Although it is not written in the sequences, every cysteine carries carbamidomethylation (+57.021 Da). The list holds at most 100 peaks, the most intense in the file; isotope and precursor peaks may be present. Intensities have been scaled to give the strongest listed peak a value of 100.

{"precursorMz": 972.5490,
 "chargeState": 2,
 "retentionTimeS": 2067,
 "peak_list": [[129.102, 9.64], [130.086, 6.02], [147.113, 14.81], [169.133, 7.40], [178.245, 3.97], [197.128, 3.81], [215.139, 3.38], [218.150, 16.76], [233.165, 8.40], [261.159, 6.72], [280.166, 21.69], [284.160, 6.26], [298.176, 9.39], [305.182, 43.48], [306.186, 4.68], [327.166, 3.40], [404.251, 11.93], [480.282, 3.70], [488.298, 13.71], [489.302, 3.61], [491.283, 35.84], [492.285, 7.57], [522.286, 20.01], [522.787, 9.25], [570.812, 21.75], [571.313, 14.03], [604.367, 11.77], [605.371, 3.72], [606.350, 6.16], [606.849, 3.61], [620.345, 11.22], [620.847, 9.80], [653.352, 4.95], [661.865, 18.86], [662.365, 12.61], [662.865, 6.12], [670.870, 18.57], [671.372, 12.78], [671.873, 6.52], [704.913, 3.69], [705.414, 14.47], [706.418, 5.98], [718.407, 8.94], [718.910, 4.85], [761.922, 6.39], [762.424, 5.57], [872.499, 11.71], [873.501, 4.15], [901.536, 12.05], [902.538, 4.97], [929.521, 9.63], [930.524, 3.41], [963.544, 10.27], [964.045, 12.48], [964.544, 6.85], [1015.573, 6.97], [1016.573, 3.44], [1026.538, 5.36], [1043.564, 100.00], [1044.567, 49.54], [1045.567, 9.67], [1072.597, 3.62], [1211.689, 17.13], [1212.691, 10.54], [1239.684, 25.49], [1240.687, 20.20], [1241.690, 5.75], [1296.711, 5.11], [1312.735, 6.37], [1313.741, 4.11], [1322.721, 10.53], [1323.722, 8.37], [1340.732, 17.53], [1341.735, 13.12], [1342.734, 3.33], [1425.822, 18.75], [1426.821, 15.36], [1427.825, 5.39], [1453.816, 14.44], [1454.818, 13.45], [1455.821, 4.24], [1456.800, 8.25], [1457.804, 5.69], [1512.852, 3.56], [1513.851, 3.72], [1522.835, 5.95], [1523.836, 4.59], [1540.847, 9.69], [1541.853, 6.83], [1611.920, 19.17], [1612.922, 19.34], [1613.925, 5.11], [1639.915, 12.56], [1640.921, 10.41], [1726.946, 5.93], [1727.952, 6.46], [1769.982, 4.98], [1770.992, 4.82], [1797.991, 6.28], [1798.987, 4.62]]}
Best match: FIARPTSVGNPVTISVSAK
P(correct): 0.99
Mods: none
Formula: C87H146N24O26
Calculated monoisotopic mass: 1943.0840 Da
Precursor error: -0.3 ppm
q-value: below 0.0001
Order not shown by the fragments: F1-I2, A3-R4, P5-V8
Peak assignments: y1 (147.11); y2 (218.15); y3 (305.18); y4 (404.25); y5 (491.28); y6 (604.37); y7 (705.41); y9 (901.54); y10 (1015.57); y11 (1072.60); y15 (1456.80); b2 (261.16); b4 (488.30); b8 (872.50); b9 (929.52); b10 (1043.56); b10++ (522.29); b11++ (570.81); b12 (1239.68); b12++ (620.35); b13 (1340.73); b13++ (670.87); b14 (1453.82); b15 (1540.85); b16 (1639.92); b17 (1726.95); b18 (1797.99); y1-H2O (129.10); y1-NH3 (130.09); b10-NH3 (1026.54); b13-H2O (1322.72); b13-H2O++ (661.87); b14-H2O++ (718.41); b15-H2O (1522.84); b15-H2O++ (761.92); a2 (233.17); a12 (1211.69); a13 (1312.74); a14 (1425.82); a15 (1512.85); a16 (1611.92); a18 (1769.98); p-H2O++ (963.54); int PV-CO (169.13); int PV (197.13); int TI (215.14); int PVT-H2O (280.17); int PVT (298.18); y3 isotope (306.19); b4 isotope (489.30); y5 isotope (492.29); b10++ isotope (522.79); b11++ isotope (571.31); y6 isotope (605.37); b12++ isotope (620.85); b13-H2O++ isotope (662.37); b13-H2O++ 2nd isotope (662.87); b13++ isotope (671.37); b13++ 2nd isotope (671.87); y7 isotope (706.42); b14-H2O++ isotope (718.91); b15-H2O++ isotope (762.42); b8 isotope (873.50); y9 isotope (902.54); b9 isotope (930.52); p-H2O++ isotope (964.05); p-H2O++ 2nd isotope (964.54); y10 isotope (1016.57); b10 isotope (1044.57); b10 2nd isotope (1045.57); a12 isotope (1212.69); b12 isotope (1240.69); b12 2nd isotope (1241.69); a13 isotope (1313.74); b13-H2O isotope (1323.72); b13 isotope (1341.74); b13 2nd isotope (1342.73); a14 isotope (1426.82); a14 2nd isotope (1427.83); b14 isotope (1454.82); b14 2nd isotope (1455.82); y15 isotope (1457.80); a15 isotope (1513.85); b15-H2O isotope (1523.84); b15 isotope (1541.85); a16 isotope (1612.92); a16 2nd isotope (1613.93); b16 isotope (1640.92); b17 isotope (1727.95); a18 isotope (1770.99); b18 isotope (1798.99)

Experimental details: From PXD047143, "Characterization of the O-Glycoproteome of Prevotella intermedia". Sampled organism(s): Prevotella intermedia ATCC 25611 = DSM 20706. Conditions of this sample: strain: ATCC 25611. Proteolysis was carried out with trypsin. Instrument = Orbitrap Fusion Lumos.